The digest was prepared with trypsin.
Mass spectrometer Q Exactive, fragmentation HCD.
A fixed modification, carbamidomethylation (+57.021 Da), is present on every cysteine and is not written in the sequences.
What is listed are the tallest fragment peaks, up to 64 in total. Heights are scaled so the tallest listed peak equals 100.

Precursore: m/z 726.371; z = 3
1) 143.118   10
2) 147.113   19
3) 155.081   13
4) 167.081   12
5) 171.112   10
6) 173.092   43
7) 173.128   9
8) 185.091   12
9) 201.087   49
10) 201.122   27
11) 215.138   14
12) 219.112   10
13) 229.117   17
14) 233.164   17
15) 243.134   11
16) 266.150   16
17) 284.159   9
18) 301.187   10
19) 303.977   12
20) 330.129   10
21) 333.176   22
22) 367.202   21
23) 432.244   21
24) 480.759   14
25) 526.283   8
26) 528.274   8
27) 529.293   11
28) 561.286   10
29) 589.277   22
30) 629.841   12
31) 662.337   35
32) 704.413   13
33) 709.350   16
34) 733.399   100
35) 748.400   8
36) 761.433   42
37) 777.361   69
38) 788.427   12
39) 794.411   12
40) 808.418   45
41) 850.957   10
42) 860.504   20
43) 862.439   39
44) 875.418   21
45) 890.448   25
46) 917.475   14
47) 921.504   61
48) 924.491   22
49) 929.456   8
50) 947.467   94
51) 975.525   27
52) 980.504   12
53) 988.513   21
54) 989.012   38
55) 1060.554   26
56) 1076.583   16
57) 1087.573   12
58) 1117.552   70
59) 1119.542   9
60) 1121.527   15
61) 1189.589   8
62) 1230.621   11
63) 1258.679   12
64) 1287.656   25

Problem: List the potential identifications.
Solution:
- AEEFIRELELGLDTEVGEK: 99%

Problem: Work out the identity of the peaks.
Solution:
| m/z | ion |
|---|---|
| 143.118 | int LG-CO |
| 147.113 | y1 |
| 171.112 | int LG |
| 173.092 | a2 |
| 201.087 | b2 |
| 201.122 | int LD-CO |
| 229.117 | int LD |
| 243.134 | int EL |
| 330.129 | b3 |
| 333.176 | y3 |
| 432.244 | y4 |
| 528.274 | int RELE |
| 561.286 | y5 |
| 662.337 | y6 |
| 777.361 | y7 |
| 794.411 | y14 2+ |
| 850.957 | y15 2+ |
| 875.418 | b7 |
| 890.448 | y8 |
| 924.491 | y16 2+ |
| 929.456 | y9-H2O |
| 947.467 | y9 |
| 980.504 | y17-NH3 2+ |
| 988.513 | b8 |
| 989.012 | y17 2+ |
| 1060.554 | y10 |
| 1117.552 | b9 |
| 1189.589 | y11 |
| 1230.621 | b10 |
| 1287.656 | b11 |
Likely interfering peptide: TLHVEEVIPSVIEPSFGLGR [z=3] - b2 215.138, b6 709.350, y7 733.399, b7 808.418, y8 862.439, b8 921.504, y9 975.525, y12 1258.679